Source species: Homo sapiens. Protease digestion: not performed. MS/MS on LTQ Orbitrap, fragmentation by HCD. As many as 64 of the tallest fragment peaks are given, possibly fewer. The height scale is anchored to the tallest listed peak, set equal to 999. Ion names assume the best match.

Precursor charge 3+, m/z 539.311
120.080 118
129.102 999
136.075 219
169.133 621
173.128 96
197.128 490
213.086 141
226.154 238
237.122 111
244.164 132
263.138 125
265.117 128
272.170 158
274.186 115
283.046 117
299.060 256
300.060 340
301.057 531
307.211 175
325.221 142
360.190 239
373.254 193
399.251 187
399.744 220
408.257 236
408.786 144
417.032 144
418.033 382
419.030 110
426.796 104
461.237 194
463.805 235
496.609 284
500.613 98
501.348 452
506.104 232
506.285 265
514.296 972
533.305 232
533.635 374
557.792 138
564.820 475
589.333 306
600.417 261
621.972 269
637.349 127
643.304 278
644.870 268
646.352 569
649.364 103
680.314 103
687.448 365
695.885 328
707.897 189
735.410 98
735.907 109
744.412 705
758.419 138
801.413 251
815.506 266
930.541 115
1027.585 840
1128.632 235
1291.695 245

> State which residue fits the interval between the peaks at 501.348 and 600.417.
Subtraction gives 99.069, which matches the residue mass of valine (V) (99.068).

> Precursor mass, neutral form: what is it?
1614.911 Da, calculated as (m/z − 1.00728) × 3.

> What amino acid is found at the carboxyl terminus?
That is valine (V).

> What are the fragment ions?
y9^2+ = 514.30, y9 = 1027.59, y13^2+ = 744.41, PV-CO internal = 169.13, y11^2+ = 646.35, PV internal = 197.13, y10^2+ = 564.82, y4 = 501.35, precursor-NH3^3+ = 533.64, y6 = 687.45, y12^2+ = 695.89, b5 = 589.33, y13^3+ = 496.61, y7 = 815.51, y5 = 600.42, b7 = 801.41, y11 = 1291.70, PVY internal = 360.19, b2 = 226.15, y7^2+ = 408.26, y10 = 1128.63, precursor-H2O^3+ = 533.31, y7-NH3^2+ = 399.74, Y immonium = 136.08, PVYT internal = 461.24, y3 = 373.25, y7-H2O^2+ = 399.25, b3-H2O = 307.21, b3 = 325.22, PD internal = 213.09, YT internal = 265.12, y11-H2O^2+ = 637.35, VY internal = 263.14, y2 = 274.19, y8 = 930.54, YT-CO internal = 237.12, y13-H2O^2+ M+1 = 735.91, y13-H2O^2+ = 735.41

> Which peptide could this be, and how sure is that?
KPVYTPDQSVKVRV - confident, 99%